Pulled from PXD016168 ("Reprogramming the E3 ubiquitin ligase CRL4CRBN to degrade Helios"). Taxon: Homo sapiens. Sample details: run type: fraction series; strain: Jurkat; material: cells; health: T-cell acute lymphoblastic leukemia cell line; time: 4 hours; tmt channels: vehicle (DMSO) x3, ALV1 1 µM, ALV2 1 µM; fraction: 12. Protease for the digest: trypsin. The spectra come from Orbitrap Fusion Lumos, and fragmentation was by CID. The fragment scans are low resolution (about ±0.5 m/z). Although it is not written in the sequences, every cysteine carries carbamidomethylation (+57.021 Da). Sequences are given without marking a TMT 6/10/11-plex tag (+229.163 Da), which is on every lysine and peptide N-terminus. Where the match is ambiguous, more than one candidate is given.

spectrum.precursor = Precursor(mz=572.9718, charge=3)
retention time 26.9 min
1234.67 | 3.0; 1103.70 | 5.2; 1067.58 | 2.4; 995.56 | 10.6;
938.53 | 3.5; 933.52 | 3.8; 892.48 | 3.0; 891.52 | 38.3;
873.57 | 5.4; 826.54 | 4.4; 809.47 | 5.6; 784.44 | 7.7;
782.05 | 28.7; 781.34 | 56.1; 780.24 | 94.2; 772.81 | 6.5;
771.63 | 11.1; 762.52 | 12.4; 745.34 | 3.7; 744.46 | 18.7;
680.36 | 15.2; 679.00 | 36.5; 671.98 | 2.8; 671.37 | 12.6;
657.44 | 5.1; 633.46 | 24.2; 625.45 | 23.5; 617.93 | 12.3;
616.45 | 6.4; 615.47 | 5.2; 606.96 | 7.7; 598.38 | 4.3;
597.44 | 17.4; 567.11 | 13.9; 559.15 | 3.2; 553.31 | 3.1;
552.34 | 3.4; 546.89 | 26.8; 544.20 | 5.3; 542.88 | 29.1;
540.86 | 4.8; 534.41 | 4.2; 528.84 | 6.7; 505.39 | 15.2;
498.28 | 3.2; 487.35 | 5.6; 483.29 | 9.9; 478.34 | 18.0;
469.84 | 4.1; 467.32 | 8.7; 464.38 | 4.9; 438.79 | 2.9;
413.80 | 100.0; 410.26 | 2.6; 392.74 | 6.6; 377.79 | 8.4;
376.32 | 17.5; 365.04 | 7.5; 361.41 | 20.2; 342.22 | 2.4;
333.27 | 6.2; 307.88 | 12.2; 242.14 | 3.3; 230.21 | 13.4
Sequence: MPRPDEEQEK [99%]
Mods: only the fixed ones
Theoretical neutral mass: 1715.8918 Da
Precursor error: +1.0 ppm
Bonds covered: 7 of 9
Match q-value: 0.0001
Source protein: G-patch domain and KOW motifs-containing protein (GPKOW, Q92917)
Position in protein: 223-232
Taxon: Homo sapiens
Residues the ladder does not order: P2-R3, P4-D5
Interpreted peaks:
y1: 376.32
y2: 505.39
y3: 633.46
y4: 762.52
y5: 891.52
y7: 1103.70
y7(2+): 552.34
y9(2+): 679.00
b1: 361.41
b3(2+): 307.88
b5: 826.54
b5(2+): 413.80
b6(2+): 478.34
b7(2+): 542.88
b8(2+): 606.96
b9(2+): 671.37
y2-H2O: 487.35
y3-H2O: 615.47
y3-NH3: 616.45
y4-H2O: 744.46
y5-H2O: 873.57
b3-NH3: 597.44
b5-NH3: 809.47
b6-NH3: 938.53
b7-NH3: 1067.58
a1: 333.27
p-H2O(3+): 567.11
b3-NH3 isotope: 598.38
y4-H2O isotope: 745.34
y5 isotope: 892.48